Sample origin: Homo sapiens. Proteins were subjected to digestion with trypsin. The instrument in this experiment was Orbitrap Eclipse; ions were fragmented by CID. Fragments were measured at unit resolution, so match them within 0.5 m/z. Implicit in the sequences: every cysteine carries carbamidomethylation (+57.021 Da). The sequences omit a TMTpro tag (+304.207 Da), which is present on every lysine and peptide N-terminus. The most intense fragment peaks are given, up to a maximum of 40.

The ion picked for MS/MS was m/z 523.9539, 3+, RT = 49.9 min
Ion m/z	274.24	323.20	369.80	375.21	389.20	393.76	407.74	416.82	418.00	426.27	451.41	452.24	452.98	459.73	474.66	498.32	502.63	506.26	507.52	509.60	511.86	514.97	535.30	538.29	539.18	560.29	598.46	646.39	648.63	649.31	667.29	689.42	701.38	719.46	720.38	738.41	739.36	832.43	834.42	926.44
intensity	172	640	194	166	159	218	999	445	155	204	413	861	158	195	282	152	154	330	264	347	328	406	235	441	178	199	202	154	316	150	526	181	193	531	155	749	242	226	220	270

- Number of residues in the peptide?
  The peptide has 11 residues.

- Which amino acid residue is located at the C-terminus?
  Arginine, R.

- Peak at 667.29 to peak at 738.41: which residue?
  Subtraction gives 71.12, which matches the residue mass of alanine (A) (71.04).

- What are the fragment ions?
  y2 +VR 274.24
y3 +T 375.21
y4 +Y 538.29
y5 +E 667.29
y6 +A 738.41
y6^2 369.80
y7^2 +I 426.27
b2 +TE 535.30
b4 +PS 719.46
b5 +I 832.43
b5^2 416.82
b6^2 +A 452.24
b8^2 +EY 598.46
b9^2 +T 648.63
y7-NH3 834.42
b4-H2O 701.38
b5-H2O^2 407.74
b10-H2O^2 689.42
y4 isotope 539.18
b4 isotope 720.38
y6 isotope 739.36

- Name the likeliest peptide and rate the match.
  TEPSIAEYTVR (confidence 99%)

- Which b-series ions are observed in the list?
  b2, b4, b5, b6, b8 and b9.

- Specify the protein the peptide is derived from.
  DnaJ homolog subfamily C member 3 (DNAJC3, Q13217), residues 297 to 307.

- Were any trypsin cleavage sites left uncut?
  Missed cleavages: none.